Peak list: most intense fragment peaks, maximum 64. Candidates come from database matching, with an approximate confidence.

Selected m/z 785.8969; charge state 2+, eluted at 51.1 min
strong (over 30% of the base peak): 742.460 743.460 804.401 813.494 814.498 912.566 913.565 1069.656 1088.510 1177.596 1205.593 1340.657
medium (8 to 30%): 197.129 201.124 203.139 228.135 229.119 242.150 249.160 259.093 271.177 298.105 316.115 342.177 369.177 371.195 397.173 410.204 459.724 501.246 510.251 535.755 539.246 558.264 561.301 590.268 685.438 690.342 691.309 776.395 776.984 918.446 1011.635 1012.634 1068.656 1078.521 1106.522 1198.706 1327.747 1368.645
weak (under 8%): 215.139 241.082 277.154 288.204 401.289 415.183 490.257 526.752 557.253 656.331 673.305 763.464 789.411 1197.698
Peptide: RGFGGDTLNTSVYIA
Estimated probability: 99%
PTMs: none | Theoretical neutral mass: 1569.7787 Da | Intensity explained: 27% | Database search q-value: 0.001 | Precursor neutral mass: 1569.779 Da | Peptide ends: one end was not made by the enzyme
Ion assignments: y2 203.139, b9++ 459.724, b10-H2O++ 501.246, b10++ 510.251, b6 590.268, b7-H2O 673.305, b7 691.309, b8 804.401, b9 918.446, a11 1078.521, b11-H2O 1088.510, b11 1106.522, a12 1177.596, b12 1205.593, a13 1340.657, b13 1368.645

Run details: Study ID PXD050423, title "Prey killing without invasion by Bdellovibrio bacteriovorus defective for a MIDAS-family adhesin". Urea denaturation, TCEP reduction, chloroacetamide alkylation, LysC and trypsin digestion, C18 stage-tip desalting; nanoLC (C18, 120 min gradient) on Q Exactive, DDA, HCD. Sample conditions: organism: Escherichia coli prey with Bdellovibrio bacteriovorus predator; strain: B. bacteriovorus HD100 Δbd0875 on E. coli S17-1; material: empty bdelloplasts enriched by Percoll gradient; genotype: predator deletion of bd0875 (MIDAS adhesin). Digested with trypsin. Spectra from Q Exactive, fragmentation method HCD.